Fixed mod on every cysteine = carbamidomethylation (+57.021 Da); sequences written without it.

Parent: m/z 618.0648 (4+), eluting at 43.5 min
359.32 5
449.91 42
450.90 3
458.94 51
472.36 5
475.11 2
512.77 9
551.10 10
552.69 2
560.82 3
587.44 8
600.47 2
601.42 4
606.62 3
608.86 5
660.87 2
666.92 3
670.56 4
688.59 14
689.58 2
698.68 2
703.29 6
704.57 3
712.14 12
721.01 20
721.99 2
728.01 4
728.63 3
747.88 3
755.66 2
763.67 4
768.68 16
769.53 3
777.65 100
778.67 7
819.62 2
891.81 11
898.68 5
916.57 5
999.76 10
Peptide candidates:
  FYNDKESKVEVTIPMTDLALR	high
Elemental formula: C110H177N27O35S
Calculated monoisotopic mass: 2468.2621 Da
Bonds covered: 6 of 20
Protein's organism: Bacillus subtilis
Order not fixed by the main ion series: F1-I13, A19-R21
Peak identities:
359.32 → y3
458.94 → y8 2+
472.36 → y4
551.10 → b14 3+
587.44 → y5
688.59 → y6
689.58 → y6 iso1
712.14 → b12-H2O 2+
768.68 → b13-H2O 2+
777.65 → b13 2+
819.62 → y7
891.81 → b15 2+
916.57 → y8
999.76 → b17 2+

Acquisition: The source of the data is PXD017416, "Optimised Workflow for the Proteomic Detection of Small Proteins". The sample was taken from Bacillus subtilis subsp. subtilis str. 168. Sample details: strain: 168 trp+; material: cells (intracellular proteins); extract: Arg-C digest; method: LTQ Orbitrap Elite, CID. The experiment used CID for fragmentation. Fragments were measured at unit resolution, so match them within 0.5 m/z.